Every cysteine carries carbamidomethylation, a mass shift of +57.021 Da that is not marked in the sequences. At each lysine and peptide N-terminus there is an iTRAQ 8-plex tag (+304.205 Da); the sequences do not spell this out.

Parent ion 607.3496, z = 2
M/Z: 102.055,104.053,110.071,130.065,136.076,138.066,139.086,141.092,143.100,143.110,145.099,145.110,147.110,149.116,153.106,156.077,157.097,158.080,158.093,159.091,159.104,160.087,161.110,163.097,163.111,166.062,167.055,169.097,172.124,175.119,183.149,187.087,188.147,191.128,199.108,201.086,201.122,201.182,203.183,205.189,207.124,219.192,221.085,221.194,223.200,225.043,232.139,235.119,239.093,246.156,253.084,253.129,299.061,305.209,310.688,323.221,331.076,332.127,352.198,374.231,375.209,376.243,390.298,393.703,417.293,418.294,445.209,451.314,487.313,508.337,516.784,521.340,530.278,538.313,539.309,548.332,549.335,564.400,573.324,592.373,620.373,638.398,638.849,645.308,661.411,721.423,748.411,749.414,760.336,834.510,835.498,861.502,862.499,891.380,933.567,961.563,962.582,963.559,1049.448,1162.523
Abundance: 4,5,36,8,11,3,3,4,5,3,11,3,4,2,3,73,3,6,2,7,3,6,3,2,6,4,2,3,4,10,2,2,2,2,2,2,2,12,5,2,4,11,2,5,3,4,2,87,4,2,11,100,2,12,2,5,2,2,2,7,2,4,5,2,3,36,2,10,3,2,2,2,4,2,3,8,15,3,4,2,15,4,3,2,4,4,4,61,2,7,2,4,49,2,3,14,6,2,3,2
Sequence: IMAELVPH (confidence 0.99)
Chemical formula: C48[13C]7H92N13[15N]O14S; Calculated mass: 1212.6843 Da; Intensity explained: 64%; Cleavages seen: 7 of 7; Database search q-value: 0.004; Protein's organism: Penaeus vannamei; Precursor neutral mass: 1212.685 Da; Termini: one end was not made by the enzyme
Fragment annotation: 253.13: y2; 235.12: y2-H2O; 156.08: y1; 749.41: b4; 862.50: b5; 418.29: b1; 110.07: H immonium; 549.34: b2; 620.37: b3; 961.56: b6; 305.21: cleaved tag; 834.51: a5; 104.05: M immonium; 390.30: a1; 721.42: a4; 102.06: E immonium; 138.07: y1-H2O; 933.57: a6; 332.13: MAE internal; 445.21: MAEL internal; 521.34: a2; 352.20: y3; 592.37: a3; 201.09: AE internal

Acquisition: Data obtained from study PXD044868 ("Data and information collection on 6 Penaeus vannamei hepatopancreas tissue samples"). Sample source (organism): Penaeus vannamei. The sample: material: hepatopancreas; treatment: white spot syndrome virus infection; time: 12 h post infection. The protease here was trypsin. Acquisition instrument: Q Exactive HF.